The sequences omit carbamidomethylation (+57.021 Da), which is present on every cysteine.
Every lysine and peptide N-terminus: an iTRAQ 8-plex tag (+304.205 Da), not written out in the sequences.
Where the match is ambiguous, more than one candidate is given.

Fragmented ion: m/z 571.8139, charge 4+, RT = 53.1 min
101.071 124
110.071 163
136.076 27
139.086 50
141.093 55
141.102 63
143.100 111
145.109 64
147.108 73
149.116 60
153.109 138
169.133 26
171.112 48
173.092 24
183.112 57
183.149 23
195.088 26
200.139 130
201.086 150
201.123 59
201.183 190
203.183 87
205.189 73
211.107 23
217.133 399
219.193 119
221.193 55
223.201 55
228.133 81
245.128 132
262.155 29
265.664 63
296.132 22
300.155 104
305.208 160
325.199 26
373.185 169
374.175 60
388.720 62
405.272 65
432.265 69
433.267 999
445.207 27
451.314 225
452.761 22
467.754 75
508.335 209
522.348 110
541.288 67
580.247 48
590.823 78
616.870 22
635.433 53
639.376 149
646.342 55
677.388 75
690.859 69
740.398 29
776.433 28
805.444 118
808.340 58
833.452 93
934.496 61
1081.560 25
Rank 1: QPFQVAEVFTGHMGK - near certain
Elemental formula: C90[13C]14H162N26[15N]2O27S; Calculated mass: 2283.2295 Da; Error: -1.3 ppm; Cleavages seen: 12 of 14; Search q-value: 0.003; Neutral mass: 2283.226 Da; Cleavage: one end was not made by the enzyme; Residues the ladder does not order: P2-F3, A6-E7
Peaks accounted for: y1 = 451.314, y2 = 508.335, y3 = 639.376, y4 = 776.433, y4++ = 388.720, y5 = 833.452, y6 = 934.496, y6++ = 467.754, y7 = 1081.560, y7++ = 541.288, y8++ = 590.823, y10++ = 690.859, y11++ = 740.398, b1 = 433.267, b3 = 677.388, b4 = 805.444, y9-H2O++ = 646.342, a1 = 405.272, int. VA = 171.112, int. AE-CO = 173.092, int. GH = 195.088, int. QV-CO = 200.139, int. AE = 201.086, int. PF-CO = 217.133, int. QV = 228.133, int. PF = 245.128, int. TGH = 296.132, int. VAE = 300.155, int. PFQ = 373.185, imm(Q) = 101.071, imm(H) = 110.071, tag ion = 305.208

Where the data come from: Enzyme used for proteolysis: trypsin. Instrument used: Q Exactive.